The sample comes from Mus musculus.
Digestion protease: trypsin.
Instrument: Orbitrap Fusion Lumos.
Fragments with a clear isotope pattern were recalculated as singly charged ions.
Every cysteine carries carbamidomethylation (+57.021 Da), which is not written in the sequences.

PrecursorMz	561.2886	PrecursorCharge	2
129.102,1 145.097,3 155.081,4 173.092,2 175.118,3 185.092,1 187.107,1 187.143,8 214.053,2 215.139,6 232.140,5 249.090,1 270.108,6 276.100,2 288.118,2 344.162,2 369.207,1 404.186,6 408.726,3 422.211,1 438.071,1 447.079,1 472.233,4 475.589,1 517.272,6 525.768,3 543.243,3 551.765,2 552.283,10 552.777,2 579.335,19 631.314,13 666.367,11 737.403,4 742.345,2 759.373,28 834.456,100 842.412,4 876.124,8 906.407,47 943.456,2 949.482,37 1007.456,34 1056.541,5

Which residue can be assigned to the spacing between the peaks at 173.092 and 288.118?
The separation is 115.026, consistent with aspartate (D) at residue mass 115.027.

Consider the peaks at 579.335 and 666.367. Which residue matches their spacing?
The gap amounts to 87.032; the matching residue is serine (S) at residue mass 87.032.

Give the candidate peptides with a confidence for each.
ATDPASPHIGR, probability 99%

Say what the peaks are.
y8 at 834.456, y9 at 949.482, y5 at 579.335, y6 at 666.367, precursor-H2O(2+) at 552.283, b3-H2O at 270.108, y2 at 232.140, y7 at 737.403, b2-H2O at 155.081, y1 at 175.118, y10(2+) at 525.768, b6 at 543.243, a2 at 145.097, y8-H2O(2+) at 408.726, precursor-NH3(2+) at 552.777, b2 at 173.092, b3 at 288.118, int. SP at 185.092, y7(2+) at 369.207

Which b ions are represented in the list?
b2, b3 and b6.